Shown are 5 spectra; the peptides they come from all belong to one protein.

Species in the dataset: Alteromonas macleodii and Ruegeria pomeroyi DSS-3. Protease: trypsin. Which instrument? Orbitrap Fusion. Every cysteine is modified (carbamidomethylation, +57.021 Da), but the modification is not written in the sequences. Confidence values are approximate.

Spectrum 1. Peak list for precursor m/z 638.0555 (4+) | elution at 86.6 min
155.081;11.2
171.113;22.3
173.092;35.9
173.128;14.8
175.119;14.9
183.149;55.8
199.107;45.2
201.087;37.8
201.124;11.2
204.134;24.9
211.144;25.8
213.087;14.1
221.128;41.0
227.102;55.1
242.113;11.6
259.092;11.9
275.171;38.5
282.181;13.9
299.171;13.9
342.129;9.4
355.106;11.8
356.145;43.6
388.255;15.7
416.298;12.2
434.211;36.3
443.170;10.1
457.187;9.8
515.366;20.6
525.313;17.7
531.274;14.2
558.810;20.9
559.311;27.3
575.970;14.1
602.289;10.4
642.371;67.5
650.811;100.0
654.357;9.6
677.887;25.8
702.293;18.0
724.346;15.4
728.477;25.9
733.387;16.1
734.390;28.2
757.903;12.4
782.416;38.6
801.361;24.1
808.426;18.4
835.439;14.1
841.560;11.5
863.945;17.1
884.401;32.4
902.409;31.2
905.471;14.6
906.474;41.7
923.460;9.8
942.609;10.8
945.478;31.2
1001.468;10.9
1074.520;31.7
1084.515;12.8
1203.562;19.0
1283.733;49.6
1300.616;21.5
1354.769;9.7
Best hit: AEEEKDVTVTFPEEYGAEHLAGK (99%)
Fragment assignments:
173.092  a2
201.087  b2
204.134  y2
275.171  y3
356.145  int(PEE)
388.255  y4
434.211  y12^3+
525.313  y5
602.289  y11^2+
650.811  y12^2+
654.357  y6
702.293  b6
724.346  y13^2+
782.416  y8
801.361  b7
884.401  b15^2+
902.409  b8
945.478  y9
1001.468  b9
1074.520  y10
1084.515  b10-H2O
1203.562  y11
1300.616  y12
Further peaks fit a co-eluting peptide: AVQTCAPDETLNVVLKR, 3+, precursor 638.67. Ions: b2 171.113, y1 175.119, b3 299.171, y3 416.298, y4 515.366, y6 728.477, y7 841.560, y8 942.609, y11 1283.733, y12 1354.769

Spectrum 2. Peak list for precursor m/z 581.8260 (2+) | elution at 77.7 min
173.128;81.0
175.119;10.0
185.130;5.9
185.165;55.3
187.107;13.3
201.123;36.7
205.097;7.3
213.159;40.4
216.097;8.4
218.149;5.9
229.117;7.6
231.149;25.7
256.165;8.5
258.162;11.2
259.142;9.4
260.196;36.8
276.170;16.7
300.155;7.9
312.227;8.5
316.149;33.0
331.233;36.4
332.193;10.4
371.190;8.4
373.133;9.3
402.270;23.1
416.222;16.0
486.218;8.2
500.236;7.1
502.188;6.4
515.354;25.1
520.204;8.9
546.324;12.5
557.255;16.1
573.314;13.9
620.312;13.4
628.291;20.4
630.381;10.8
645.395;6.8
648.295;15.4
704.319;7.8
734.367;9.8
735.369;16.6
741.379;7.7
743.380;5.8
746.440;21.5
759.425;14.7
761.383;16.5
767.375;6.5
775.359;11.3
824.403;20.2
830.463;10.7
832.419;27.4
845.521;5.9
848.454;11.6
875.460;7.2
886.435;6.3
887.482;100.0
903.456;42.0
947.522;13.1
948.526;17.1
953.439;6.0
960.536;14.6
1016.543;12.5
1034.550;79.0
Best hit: KFGAEDLAALK (99%)
Fragment assignments:
185.130  int(LA)
201.123  int(DL-CO)
205.097  int(FG)
229.117  int(DL)
256.165  int(LAA)
258.162  b2-H2O
259.142  b2-NH3
260.196  y2
276.170  b2
300.155  int(DLA)
331.233  y3
371.190  int(DLAA)
373.133  int(GAED)
402.270  y4
515.354  y5
573.314  precursor-NH3^2+
630.381  y6
648.295  b6
759.425  y7
761.383  b7
830.463  y8
832.419  b8
875.460  a9
886.435  b9-NH3
887.482  y9
903.456  b9
1016.543  b10
1034.550  y10
Further peaks fit a co-eluting peptide: NPEGFGFPGSR, 2+, precursor 582.77. Ions: y1 175.119, y4 416.222, y6 620.312, y8 824.403, y9 953.439

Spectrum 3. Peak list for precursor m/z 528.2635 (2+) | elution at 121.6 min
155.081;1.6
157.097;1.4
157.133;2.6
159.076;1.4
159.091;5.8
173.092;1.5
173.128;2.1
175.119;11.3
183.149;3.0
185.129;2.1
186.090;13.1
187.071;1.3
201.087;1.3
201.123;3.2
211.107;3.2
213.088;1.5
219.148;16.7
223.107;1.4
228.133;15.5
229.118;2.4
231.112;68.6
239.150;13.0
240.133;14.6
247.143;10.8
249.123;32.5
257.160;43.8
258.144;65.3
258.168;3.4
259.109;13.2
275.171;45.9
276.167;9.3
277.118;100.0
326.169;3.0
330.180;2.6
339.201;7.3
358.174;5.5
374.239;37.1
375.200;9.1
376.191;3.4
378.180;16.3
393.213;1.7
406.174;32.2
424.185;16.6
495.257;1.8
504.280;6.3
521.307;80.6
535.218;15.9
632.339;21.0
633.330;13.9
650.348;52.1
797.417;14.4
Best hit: [-17.0265]-QFFEFVQK (99%)
Fragment assignments:
219.148  int(FV-CO)
228.133  int(VQ)
231.112  a2
247.143  int(FV)
249.123  int(FE-CO)
257.160  y2-H2O
258.144  y2-NH3
259.109  b2
275.171  y2
277.118  int(FE)
374.239  y3
375.200  int(FVQ)
378.180  a3
406.174  b3
424.185  int(FFE)
504.280  y4-NH3
521.307  y4
535.218  b4
632.339  y5-H2O
650.348  y5
797.417  y6

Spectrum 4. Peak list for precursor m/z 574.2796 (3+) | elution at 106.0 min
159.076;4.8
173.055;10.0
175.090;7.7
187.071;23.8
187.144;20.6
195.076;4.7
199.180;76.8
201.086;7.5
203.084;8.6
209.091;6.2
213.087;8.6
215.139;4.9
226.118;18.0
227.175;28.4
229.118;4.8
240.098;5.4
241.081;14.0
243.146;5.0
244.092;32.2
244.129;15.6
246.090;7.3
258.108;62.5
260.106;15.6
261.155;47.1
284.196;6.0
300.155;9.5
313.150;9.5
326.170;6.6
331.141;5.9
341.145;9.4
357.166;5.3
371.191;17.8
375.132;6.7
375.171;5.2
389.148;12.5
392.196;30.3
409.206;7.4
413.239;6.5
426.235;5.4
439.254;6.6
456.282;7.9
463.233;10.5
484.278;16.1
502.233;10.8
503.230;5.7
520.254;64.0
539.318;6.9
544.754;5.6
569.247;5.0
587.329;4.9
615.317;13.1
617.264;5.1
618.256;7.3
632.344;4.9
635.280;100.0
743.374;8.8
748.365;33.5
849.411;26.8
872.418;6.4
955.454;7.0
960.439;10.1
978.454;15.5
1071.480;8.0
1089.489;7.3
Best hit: LLGEAMQETIDGAMNK (99%)
Fragment assignments:
159.076  int(GE-CO)
173.055  int(DG)
175.090  int(AM-CO)
187.071  int(GE)
187.144  int(TI-CO)
199.180  a2
201.086  int(EA)
203.084  int(AM)
215.139  int(TI)
227.175  b2
229.118  int(ID)
240.098  int(QE-H2O)
243.146  y2-H2O
244.092  int(DGA)
244.129  y2-NH3
246.090  int(MN)
258.108  int(QE)
260.106  int(MQ)
261.155  y2
284.196  b3
300.155  int(LGE)
331.141  int(AMQ)
371.191  int(LGEA)
375.132  int(DGAM)
375.171  y3-NH3
389.148  int(MQE)
392.196  y3
413.239  b4
456.282  a5
463.233  y4
484.278  b5
503.230  y5-NH3
520.254  y5
544.754  y10-H2O^2+
615.317  b6
617.264  y6-H2O
618.256  y6-NH3
635.280  y6
743.374  b7
748.365  y7
849.411  y8
872.418  b8
955.454  b9-H2O
960.439  y9-H2O
978.454  y9
1089.489  y10-NH3

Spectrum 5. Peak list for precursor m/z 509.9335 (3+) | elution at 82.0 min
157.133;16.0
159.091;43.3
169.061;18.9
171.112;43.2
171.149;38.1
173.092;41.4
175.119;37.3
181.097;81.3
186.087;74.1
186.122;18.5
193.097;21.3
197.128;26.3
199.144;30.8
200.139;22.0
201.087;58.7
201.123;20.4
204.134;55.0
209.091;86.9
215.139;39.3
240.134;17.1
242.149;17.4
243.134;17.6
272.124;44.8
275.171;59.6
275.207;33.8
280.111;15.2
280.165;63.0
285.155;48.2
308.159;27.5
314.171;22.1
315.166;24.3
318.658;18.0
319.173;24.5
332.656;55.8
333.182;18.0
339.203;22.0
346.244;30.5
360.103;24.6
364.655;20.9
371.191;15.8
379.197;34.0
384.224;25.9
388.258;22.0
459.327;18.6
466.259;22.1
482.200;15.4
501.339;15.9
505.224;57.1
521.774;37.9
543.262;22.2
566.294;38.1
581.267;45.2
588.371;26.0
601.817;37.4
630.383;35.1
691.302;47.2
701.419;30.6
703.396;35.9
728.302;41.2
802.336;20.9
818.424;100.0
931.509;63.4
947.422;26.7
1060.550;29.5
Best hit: EPVAAEIDDELAKK (99%)
Fragment assignments:
209.091  b2-H2O
242.149  int(VAA)
272.124  int(AAE)
275.207  y2
308.159  b3-H2O
314.171  int(AEI)
339.203  int(PVAA)
346.244  y3
360.103  int(DDE)
371.191  int(VAAE)
379.197  b4-H2O
459.327  y4
466.259  y8^2+
521.774  y9-H2O^2+
566.294  y10^2+
588.371  y5
601.817  y11^2+
703.396  y6
818.424  y7
931.509  y8
1060.550  y9

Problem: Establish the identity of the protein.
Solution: Trigger factor (tig, Q5LR43, Ruegeria pomeroyi).

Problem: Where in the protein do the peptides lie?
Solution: LLGEAMQETIDGAMNK (62-77), AEEEKDVTVTFPEEYGAEHLAGK (211-233), EPVAAEIDDELAKK (246-259), KFGAEDLAALK (259-269), QFFEFVQK (389-396).

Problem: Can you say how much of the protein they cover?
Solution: Together they cover 71 out of 443 residues (16%).